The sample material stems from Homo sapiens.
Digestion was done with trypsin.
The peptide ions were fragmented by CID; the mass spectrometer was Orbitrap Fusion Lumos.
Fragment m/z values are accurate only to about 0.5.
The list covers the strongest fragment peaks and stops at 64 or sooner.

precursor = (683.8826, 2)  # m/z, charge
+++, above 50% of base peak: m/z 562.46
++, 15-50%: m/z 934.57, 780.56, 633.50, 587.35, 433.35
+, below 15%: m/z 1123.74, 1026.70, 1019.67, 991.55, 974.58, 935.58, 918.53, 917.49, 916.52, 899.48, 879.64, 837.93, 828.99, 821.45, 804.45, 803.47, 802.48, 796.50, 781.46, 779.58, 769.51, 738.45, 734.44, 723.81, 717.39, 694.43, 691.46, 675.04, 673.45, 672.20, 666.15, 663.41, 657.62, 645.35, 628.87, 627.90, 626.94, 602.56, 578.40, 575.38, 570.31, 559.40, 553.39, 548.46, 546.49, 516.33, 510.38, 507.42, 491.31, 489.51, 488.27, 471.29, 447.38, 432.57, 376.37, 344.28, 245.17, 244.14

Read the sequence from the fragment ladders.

Neutral precursor mass: 1365.751 Da, from m/z 683.8826 at charge 2+.

y fragments, read from the C-terminus, starting with one water and one proton (19.018):
y1 376.37: +357.35 = K(+229.16)
y2 433.35: +56.98 = G
y3 546.49: +113.14 = L/I
y4 633.50: +87.01 = S
y5 780.56: +147.06 = F
y6 879.64: +99.08 = V
y8 1123.74: +244.10 = possibly D + E, or F + P, or L/I + M, or M(+15.99) + P (order not shown)
Gap from the last y ion to MH+: 243.02 = possibly D + Q, or E + N, or G + W, or R + S (order not shown)

Series: b; read from: N-terminus; start: a proton (1.007):
b(n) 587.35: +586.34 = a gap, left open
b(n) 734.44: +147.09 = F
b(n) 821.45: +87.01 = S
b(n) 934.57: +113.12 = L/I
b(n) 991.55: +56.98 = G
Going from the last b ion to the whole peptide (MH+ minus water): 357.20 = K(+229.16)

Partial sequence: <gap 243.02><gap 244.10>VFSLGK[TMT6plex]. L = Leu or Ile.

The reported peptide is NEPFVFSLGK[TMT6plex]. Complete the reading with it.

243.02 = NE (calculated 243.086)
244.10 = PF (calculated 244.121)
Peptide mass: 1365.750 Da (calculated).

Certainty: 0.99
What each peak is:
  376.37 y1
  433.35 y2
  546.49 y3
  633.50 y4
  780.56 y5
  879.64 y6
  1123.74 y8
  562.46 y8^2
  587.35 b5
  734.44 b6
  821.45 b7
  934.57 b8
  991.55 b9
  570.31 b5-17
  717.39 b6-17
  916.52 b8-18
  917.49 b8-17
  974.58 b9-17
  559.40 a5
  675.04 precursor-18^2
  781.46 y5 iso1
  918.53 b8-17 iso1
  935.58 b8 iso1